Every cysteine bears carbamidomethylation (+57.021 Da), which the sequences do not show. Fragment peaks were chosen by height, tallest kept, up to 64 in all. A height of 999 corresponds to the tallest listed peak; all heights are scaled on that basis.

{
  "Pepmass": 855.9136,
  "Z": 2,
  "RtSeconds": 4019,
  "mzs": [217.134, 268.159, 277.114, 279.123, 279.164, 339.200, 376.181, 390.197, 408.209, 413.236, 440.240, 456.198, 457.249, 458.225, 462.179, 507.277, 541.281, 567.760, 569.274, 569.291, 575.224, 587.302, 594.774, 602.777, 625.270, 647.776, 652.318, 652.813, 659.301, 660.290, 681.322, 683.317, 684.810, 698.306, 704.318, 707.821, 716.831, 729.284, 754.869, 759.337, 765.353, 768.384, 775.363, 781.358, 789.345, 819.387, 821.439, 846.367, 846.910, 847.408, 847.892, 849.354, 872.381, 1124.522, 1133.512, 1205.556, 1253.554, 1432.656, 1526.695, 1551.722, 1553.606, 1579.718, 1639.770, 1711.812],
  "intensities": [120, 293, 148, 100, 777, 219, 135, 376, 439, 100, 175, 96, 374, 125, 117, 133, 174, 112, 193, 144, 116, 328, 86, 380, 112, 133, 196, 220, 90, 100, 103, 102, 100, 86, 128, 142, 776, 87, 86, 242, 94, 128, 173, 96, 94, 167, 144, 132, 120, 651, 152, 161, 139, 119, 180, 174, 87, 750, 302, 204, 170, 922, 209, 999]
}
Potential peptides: {"ALTATEGDMDKAVEFL": "firm, 99%"}
Modifications: none; Intensity explained: 62%; Bonds covered: 11 of 15; Cleavage: one end was not made by the enzyme
Fragment assignments:
268.159	b3-H2O
279.164	y2
339.200	b4-H2O
390.197	y3-H2O
408.209	y3
440.240	b5-H2O
507.277	y4
569.291	b6-H2O
587.302	b6
602.777	b12²⁺
652.318	b13²⁺
652.813	b13²⁺ M+1
704.318	y13-H2O²⁺
707.821	b14-H2O²⁺
716.831	b14²⁺
759.337	b8
781.358	b15-H2O²⁺
821.439	y7
846.910	precursor-H2O²⁺
847.408	precursor-NH3²⁺
872.381	b9-H2O
1124.522	y10
1133.512	b11
1253.554	y11
1432.656	b14
1526.695	y14
1551.722	a15
1579.718	b15
1639.770	y15

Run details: The peptides result from digestion with trypsin.